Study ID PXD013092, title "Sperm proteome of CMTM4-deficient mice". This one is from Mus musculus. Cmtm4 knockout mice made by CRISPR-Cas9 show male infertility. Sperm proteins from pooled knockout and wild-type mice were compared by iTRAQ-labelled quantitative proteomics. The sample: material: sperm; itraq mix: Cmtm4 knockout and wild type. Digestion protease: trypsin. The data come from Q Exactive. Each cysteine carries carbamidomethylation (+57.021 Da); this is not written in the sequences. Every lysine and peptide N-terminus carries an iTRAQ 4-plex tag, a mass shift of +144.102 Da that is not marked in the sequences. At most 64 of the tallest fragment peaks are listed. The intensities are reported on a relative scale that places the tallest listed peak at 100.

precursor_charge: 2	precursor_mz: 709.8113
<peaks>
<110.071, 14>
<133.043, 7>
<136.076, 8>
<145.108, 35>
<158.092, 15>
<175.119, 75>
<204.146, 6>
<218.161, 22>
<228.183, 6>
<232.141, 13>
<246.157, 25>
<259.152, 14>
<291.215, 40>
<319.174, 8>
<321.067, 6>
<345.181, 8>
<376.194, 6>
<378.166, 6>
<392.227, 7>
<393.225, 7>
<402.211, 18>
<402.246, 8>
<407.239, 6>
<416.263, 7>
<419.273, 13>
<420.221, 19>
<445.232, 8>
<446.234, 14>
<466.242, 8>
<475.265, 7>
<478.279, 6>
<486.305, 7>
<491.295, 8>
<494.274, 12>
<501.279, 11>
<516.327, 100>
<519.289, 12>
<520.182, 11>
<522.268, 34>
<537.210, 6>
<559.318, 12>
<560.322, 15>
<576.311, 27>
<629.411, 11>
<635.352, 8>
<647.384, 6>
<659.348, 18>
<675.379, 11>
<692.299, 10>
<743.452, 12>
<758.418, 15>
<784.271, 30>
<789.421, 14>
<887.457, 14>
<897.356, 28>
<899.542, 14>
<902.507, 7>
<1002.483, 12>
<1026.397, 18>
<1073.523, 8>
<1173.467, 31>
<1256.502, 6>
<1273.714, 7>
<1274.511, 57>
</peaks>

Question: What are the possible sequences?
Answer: TFEISCCSDR, 0.99

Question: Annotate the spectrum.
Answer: 175.119 = y1+ +R; 537.210 = y4+ +CSD; 784.271 = y6+ +SC; 897.356 = y7+ +I; 1026.397 = y8+ +E; 1173.467 = y9+ +F; 246.157 = b1+ +T; 393.225 = b2+ +F; 522.268 = b3+ +E; 635.352 = b4+ +I; 158.092 = y1-NH3+; 520.182 = y4-NH3+; 218.161 = a1+; 494.274 = a3+; 133.043 = imm C(cam); 145.108 = tag ion

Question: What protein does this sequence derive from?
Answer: Sialate O-acetylesterase (Siae, P70665), residues 464 to 473.

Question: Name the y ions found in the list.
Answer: y1, y4, y6, y7, y8 and y9.